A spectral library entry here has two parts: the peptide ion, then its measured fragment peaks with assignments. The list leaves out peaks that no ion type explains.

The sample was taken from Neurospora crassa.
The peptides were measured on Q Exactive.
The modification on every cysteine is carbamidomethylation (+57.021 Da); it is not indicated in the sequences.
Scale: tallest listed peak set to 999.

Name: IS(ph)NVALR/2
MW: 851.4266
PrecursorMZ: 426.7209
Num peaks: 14
112.087 125 immonium R-NH3
158.092 234 y1-NH3
175.119 999 y1
183.113 175 b2-H3PO4
253.095 100 a2
271.176 127 y2-NH3
285.156 66 internal NVA
288.204 148 y2
297.156 631 b3-H3PO4
342.215 75 y3-NH3
359.241 536 y3
458.309 720 y4
555.325 245 y5-NH3
572.352 577 y5
How sure: 98%

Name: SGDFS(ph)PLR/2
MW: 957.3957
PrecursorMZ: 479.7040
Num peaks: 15
112.087 218 immonium R-NH3
117.066 226 a2
120.081 999 immonium F
127.050 57 b2-H2O
145.061 401 b2
158.093 208 y1-NH3
175.119 970 y1
260.087 147 b3
288.204 85 y2
385.258 367 y3
454.280 299 y4-H3PO4
534.239 65 y4-H2O
601.348 438 y5-H3PO4
716.379 186 y6-H3PO4
773.397 92 y7-H3PO4
How sure: 99%